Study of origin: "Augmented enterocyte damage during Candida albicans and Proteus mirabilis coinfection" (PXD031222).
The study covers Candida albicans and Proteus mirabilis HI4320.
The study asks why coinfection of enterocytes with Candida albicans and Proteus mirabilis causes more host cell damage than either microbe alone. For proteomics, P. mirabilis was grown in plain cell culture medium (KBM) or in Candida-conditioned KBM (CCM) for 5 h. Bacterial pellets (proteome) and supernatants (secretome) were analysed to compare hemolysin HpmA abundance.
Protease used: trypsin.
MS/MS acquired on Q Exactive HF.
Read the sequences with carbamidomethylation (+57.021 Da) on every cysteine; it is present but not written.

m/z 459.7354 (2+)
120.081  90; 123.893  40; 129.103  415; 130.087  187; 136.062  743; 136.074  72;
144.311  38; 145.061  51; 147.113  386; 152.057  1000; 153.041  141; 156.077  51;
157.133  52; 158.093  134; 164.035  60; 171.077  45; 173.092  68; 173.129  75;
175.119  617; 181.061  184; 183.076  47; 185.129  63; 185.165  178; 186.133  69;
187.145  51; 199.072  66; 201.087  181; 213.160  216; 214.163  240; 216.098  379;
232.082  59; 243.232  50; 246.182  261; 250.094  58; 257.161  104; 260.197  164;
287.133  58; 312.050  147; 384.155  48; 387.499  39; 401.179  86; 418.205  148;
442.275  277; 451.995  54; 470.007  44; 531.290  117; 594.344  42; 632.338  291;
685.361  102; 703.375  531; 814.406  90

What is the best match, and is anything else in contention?
SQATLQDR
Probability: 0.99
Other candidates: -

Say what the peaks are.
y1 = 175.119; y3 = 418.205; y4 = 531.290; y5 = 632.338; y6 = 703.375; b2 = 216.098; b3 = 287.133; y1-NH3 = 158.093; y3-NH3 = 401.179; y6-H2O = 685.361; y7-NH3 = 814.406; b2-NH3 = 199.072